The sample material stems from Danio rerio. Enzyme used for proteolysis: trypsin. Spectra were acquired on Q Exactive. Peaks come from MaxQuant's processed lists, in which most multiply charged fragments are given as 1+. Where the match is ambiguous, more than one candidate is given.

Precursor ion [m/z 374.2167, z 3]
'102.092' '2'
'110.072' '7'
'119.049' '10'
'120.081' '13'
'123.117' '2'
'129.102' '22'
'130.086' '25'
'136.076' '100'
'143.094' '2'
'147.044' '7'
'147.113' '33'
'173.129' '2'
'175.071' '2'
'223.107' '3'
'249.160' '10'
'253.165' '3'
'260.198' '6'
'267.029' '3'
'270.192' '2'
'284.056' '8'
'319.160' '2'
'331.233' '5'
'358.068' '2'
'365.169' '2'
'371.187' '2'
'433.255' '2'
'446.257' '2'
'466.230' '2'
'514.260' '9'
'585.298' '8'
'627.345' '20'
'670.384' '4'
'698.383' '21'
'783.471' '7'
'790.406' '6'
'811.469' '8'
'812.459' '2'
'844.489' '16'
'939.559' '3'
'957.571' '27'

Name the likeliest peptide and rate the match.
YIRIEDALK
ID confidence: confident, 99%

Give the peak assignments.
m/z 136.076: imm(Y)
m/z 147.113: y(1)
m/z 957.571: y(8)
m/z 130.086: y(1)-17
m/z 129.102: y(1)-18
m/z 844.489: y(7)
m/z 249.160: a(2)
m/z 514.260: internal-RIED
m/z 260.198: y(2)
m/z 790.406: b(6)
m/z 331.233: y(3)
m/z 939.559: y(8)-18
m/z 433.255: b(3)
m/z 446.257: y(4)
m/z 270.192: internal-IR

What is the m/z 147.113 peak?
m/z 147.113: y(1), the last residue (K), charge 1+.

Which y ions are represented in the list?
y1, y2, y3, y4, y7 and y8.

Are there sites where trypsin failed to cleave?
The peptide has 1, after R3.

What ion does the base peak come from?
The signal at m/z 136.076 corresponds to imm(Y), namely the immonium ion of tyrosine.